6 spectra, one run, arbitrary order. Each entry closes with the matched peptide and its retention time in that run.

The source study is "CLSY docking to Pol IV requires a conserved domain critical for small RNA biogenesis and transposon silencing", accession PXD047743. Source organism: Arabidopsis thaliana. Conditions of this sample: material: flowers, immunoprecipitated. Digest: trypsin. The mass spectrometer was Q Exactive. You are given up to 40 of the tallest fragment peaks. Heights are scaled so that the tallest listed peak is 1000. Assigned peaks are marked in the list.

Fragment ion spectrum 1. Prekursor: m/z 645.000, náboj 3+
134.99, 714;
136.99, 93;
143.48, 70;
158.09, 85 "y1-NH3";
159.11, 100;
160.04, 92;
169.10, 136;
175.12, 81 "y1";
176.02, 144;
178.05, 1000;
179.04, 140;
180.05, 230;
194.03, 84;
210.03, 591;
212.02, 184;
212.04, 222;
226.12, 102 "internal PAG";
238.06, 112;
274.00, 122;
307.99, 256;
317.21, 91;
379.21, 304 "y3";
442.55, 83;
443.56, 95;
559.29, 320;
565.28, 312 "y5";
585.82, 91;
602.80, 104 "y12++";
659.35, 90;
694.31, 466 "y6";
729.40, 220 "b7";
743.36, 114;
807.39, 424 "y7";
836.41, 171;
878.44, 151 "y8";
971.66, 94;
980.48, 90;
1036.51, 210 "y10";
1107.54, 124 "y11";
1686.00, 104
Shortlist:
  AVKEAMVPAGTALEADFGR - very strong
RT: 101.9 min

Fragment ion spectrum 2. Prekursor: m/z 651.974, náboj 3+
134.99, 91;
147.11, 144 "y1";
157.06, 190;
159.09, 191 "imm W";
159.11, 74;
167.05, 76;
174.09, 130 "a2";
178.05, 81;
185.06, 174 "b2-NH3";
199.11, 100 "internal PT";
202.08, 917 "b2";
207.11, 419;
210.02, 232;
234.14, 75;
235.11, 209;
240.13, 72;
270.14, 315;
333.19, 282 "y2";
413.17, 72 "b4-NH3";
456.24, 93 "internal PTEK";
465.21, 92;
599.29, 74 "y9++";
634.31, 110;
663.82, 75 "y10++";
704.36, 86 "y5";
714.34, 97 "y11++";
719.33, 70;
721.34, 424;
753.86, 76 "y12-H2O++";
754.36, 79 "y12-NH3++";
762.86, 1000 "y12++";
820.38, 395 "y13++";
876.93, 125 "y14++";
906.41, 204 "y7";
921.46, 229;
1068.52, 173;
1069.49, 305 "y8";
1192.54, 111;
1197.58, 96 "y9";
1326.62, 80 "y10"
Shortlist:
  SNIDPTEKYSDEEIWK - very strong
Another precursor seems to contribute: SFFTVSGEVDSK, charge 2, m/z 651.81; its peaks: 234.14 y2, 235.11 b2, 634.31 y6, 721.34 y7, 921.46 y9, 1068.52 y10
RT: 94.0 min

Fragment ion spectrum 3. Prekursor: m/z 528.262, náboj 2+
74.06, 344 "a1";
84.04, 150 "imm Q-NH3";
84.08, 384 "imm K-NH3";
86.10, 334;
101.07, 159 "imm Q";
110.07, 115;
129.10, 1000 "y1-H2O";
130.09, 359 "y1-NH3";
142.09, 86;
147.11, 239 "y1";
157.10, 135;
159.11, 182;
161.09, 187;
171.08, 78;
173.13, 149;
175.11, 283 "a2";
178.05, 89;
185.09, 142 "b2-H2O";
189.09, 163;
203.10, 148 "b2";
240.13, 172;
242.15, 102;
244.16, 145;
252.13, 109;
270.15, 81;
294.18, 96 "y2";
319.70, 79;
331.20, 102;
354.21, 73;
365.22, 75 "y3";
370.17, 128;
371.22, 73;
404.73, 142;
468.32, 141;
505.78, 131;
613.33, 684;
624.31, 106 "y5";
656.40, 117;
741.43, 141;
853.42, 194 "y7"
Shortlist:
  TTTQC(cam)VAFK - very strong
RT: 43.3 min

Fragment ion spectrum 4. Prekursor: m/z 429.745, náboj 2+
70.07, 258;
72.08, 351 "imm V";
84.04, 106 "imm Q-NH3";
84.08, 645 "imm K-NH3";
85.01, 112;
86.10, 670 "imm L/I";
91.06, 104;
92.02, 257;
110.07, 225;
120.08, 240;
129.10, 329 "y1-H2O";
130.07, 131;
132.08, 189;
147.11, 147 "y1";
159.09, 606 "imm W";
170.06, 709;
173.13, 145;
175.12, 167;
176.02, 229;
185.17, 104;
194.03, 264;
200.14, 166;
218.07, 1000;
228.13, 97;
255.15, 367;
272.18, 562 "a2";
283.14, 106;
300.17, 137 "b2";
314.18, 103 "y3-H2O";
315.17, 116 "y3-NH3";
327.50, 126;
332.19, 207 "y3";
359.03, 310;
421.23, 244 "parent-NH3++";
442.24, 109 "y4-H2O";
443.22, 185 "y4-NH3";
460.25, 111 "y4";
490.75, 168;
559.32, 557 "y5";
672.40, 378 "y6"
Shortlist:
  WLVQQGK - very strong
RT: 53.3 min

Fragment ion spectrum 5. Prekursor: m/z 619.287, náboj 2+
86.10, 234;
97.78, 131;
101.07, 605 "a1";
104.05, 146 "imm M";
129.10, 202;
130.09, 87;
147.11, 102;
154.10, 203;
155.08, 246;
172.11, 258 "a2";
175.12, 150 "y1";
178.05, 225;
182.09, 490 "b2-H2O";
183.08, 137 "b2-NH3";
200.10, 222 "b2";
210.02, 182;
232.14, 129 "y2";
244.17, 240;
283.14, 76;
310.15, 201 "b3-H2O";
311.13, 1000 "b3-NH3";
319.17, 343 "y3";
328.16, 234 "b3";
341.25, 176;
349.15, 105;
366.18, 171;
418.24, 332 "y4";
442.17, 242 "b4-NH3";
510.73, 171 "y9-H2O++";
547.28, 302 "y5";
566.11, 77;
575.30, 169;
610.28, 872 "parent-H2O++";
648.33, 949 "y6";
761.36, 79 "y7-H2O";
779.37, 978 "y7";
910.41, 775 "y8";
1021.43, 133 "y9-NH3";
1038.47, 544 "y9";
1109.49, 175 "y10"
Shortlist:
  QAQMMTEVSGR - very strong
RT: 54.3 min

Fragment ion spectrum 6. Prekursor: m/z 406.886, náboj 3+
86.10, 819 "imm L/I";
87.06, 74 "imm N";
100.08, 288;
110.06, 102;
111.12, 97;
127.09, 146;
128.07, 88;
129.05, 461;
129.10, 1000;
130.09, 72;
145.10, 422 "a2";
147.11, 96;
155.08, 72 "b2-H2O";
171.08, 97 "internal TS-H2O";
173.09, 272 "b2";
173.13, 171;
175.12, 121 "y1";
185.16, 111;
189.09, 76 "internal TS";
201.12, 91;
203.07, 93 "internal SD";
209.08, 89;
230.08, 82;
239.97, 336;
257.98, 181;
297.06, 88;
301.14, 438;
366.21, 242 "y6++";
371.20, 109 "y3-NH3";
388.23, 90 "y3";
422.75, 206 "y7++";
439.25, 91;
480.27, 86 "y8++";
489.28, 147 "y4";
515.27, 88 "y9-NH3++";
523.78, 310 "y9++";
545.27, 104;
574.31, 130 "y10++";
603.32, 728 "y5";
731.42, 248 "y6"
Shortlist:
  ATSDLKNTNVR - very strong
RT: 23.1 min